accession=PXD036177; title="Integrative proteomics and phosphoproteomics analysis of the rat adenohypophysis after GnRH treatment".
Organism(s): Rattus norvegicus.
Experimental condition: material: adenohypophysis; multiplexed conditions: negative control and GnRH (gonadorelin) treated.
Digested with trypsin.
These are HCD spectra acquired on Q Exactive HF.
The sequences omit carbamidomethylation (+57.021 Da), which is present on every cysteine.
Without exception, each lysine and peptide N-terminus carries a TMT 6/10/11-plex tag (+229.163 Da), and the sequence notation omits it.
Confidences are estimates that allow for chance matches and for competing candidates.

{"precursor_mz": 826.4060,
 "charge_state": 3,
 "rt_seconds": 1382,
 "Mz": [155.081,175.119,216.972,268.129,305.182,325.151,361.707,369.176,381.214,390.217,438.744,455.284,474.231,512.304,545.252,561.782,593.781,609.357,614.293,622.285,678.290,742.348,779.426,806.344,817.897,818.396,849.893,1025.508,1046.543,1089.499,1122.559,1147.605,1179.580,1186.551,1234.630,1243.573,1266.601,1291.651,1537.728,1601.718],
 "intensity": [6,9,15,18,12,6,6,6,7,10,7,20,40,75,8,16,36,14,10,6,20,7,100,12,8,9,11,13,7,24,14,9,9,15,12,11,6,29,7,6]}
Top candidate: GPAGPP(+15.99)GPP(+15.99)GTSGPP(+15.99)GLQGM(+15.99)P(+15.99)GER (more likely than not)
Observed mass: 2476.196 Da
Ions assigned: 155.081 = internal GP | 175.119 = y1 | 268.129 = internal GPP(+15.99) | 325.151 = internal GPP(+15.99)G | 369.176 = internal PP(+15.99)GT | 381.214 = internal PP(+15.99)GL | 455.284 = b3 | 474.231 = y4 | 512.304 = b4 | 545.252 = y10++ | 561.782 = y11-CH4SO++ | 593.781 = y11++ | 609.357 = b5 | 614.293 = y6-CH4SO | 622.285 = y12++ | 678.290 = y6 | 742.348 = y7-CH4SO | 779.426 = b7 | 806.344 = y7 | 817.897 = y17-CH4SO++ | 818.396 = y17-CH4SO++ iso1 | 849.893 = y17++ | 1025.508 = y10-CH4SO | 1046.543 = b10 | 1089.499 = y10 | 1122.559 = y11-CH4SO | 1147.605 = b11 | 1179.580 = y12-CH4SO | 1186.551 = y11 | 1234.630 = b12 | 1243.573 = y12 | 1266.601 = y13-CH4SO | 1291.651 = b13 | 1537.728 = y16-CH4SO | 1601.718 = y16